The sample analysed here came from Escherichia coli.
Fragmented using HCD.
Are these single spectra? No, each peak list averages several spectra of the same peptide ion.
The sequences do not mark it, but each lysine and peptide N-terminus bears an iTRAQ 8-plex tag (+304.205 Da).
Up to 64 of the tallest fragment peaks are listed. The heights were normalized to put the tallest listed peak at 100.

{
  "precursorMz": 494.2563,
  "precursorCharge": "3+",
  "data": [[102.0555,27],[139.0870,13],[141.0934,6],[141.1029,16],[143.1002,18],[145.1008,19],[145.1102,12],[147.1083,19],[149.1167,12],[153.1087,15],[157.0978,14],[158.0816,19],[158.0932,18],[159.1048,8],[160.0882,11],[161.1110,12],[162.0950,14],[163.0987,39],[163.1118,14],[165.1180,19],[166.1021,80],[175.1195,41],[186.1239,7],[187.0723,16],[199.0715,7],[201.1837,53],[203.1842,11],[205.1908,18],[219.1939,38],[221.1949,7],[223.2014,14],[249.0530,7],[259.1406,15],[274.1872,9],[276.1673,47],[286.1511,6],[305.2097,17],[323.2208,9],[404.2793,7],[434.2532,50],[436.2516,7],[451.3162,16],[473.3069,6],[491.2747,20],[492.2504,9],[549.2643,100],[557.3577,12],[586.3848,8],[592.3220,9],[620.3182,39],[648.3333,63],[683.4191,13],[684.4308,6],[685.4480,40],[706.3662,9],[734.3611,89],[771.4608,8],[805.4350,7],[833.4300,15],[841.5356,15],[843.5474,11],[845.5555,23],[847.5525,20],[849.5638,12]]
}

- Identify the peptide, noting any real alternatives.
  1. EGENVVGSETR 99%

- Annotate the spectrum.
  102.0555,E immonium
158.0932,y(1)-NH3
175.1195,y(1)
259.1406,y(2)-NH3
276.1673,y(2)
305.2097,whole tag
434.2532,b(1)
491.2747,b(2)
492.2504,y(4)
549.2643,y(5)
592.3220,a(3)
620.3182,b(3)
648.3333,y(6)
706.3662,a(4)
734.3611,b(4)
805.4350,a(5)
833.4300,b(5)

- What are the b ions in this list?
  b1, b2, b3, b4 and b5.

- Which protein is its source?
  Protein RecA (recA, P0A7G6), residues 234 to 244.